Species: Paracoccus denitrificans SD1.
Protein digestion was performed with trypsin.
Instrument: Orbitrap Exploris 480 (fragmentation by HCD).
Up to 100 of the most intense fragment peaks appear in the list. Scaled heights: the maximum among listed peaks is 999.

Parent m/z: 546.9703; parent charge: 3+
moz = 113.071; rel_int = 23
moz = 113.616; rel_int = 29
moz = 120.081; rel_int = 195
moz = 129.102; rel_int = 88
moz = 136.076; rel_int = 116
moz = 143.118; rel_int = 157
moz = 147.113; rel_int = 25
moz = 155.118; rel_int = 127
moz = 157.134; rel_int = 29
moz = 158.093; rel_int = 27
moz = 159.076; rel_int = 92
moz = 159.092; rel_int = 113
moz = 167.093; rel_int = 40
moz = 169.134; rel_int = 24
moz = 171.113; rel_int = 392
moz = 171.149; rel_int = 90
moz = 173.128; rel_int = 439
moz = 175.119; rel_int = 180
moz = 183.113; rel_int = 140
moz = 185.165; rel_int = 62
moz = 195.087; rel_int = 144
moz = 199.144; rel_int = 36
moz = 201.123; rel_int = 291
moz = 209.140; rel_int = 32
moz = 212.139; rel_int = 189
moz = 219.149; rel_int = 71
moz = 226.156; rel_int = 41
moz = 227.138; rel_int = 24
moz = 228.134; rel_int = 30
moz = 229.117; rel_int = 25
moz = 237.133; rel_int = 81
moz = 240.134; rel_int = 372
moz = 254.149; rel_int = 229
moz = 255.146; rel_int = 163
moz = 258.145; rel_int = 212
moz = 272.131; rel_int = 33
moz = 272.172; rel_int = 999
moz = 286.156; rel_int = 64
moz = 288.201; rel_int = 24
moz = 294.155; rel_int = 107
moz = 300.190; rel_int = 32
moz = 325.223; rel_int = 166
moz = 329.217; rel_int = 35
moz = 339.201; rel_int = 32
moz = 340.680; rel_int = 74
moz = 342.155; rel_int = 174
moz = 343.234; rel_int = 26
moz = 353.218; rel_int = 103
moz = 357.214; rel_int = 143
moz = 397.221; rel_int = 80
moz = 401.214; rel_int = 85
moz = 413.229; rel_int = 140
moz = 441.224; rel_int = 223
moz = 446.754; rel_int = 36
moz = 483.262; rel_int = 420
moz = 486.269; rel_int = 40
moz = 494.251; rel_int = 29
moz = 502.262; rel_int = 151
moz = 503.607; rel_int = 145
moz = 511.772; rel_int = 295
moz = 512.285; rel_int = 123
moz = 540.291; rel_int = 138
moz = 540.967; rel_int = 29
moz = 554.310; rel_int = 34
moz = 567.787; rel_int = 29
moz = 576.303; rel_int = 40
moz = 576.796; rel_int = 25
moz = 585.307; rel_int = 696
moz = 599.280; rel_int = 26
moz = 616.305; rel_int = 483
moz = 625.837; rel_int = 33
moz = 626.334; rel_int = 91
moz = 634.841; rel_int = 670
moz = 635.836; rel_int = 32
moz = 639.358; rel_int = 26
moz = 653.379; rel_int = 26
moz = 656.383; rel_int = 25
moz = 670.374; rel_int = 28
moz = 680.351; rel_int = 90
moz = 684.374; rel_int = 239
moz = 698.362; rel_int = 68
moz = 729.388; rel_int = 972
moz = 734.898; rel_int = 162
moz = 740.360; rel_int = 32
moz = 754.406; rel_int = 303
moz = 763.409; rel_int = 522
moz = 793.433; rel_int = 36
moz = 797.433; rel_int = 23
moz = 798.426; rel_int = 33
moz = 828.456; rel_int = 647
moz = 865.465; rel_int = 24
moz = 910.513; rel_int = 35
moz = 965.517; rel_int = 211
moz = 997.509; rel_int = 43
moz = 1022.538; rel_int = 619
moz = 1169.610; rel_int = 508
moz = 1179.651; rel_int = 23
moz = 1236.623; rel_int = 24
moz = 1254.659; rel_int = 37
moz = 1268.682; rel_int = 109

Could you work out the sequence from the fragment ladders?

The precursor ion at m/z 546.9703 carries charge 3+, so its neutral mass is 1637.889 Da.

Start at 19.018 (water plus a proton) and follow the y series from the C-terminus:
y1 175.119: +156.101 = R
y2 272.172: +97.053 = P
y3 401.214: +129.042 = E
y4 502.262: +101.048 = T
y5 616.305: +114.043 = N
y6 729.388: +113.083 = L/I
y7 828.456: +99.068 = V
y8 965.517: +137.061 = H
y9 1022.538: +57.021 = G
y10 1169.610: +147.072 = F
y11 1268.682: +99.072 = V
Between the last y ion and the whole peptide (MH+): 370.21 = a stretch that the mass alone does not identify

With a proton (1.007) as the starting point, the b ladder from the N-terminus reads:
b2 171.113: +170.106 = possibly A + V, or G + L/I
b(n) 910.513: +739.400 = a stretch that the mass alone does not identify

Between the cleavages of b 171.113 and y 1268.682, by the precursor mass: 200.11 = possibly L/I + S, or T + V

From these steps alone: <gap 170.106><gap 200.11>VFGHVLNTEPR. Read L as L or I.

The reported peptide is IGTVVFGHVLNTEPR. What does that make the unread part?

170.106 = IG (calculated 170.106)
200.11 = TV (calculated 200.116)
The whole peptide comes to 1637.889 Da, against 1637.889 measured.

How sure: confident, 98%
Identified fragments:
120.081: immonium F
143.118: a2
158.093: y1-NH3
159.076: internal GT
167.093: internal GH-CO
171.113: b2
171.149: internal VV-CO
173.128: internal TV-CO
175.119: y1
183.113: internal TV-H2O
195.087: internal GH
199.144: internal VV
201.123: internal TV
209.140: internal HV-CO
228.134: internal LN
237.133: internal HV
240.134: internal GTV-H2O
254.149: b3-H2O
255.146: y2-NH3
258.145: internal GTV
272.172: y2
294.155: internal GHV
300.190: internal TVV
342.155: internal FGH
353.218: b4-H2O
357.214: internal GTVV
397.221: b8-H2O++
401.214: y3
441.224: internal VFGH
446.754: b9-H2O++
483.262: y8++
502.262: y4
511.772: y9++
540.967: precursor-H2O+++
576.303: y10-H2O++
576.796: y10-NH3++
585.307: y10++
599.280: y5-NH3
616.305: y5
625.837: y11-H2O++
626.334: y11-NH3++
634.841: y11++
656.383: b7-H2O
684.374: b13++
729.388: y6
734.898: y13++
754.406: y14-H2O++
763.409: y14++
793.433: b8-H2O
828.456: y7
910.513: b9
965.517: y8
1022.538: y9
1169.610: y10
1268.682: y11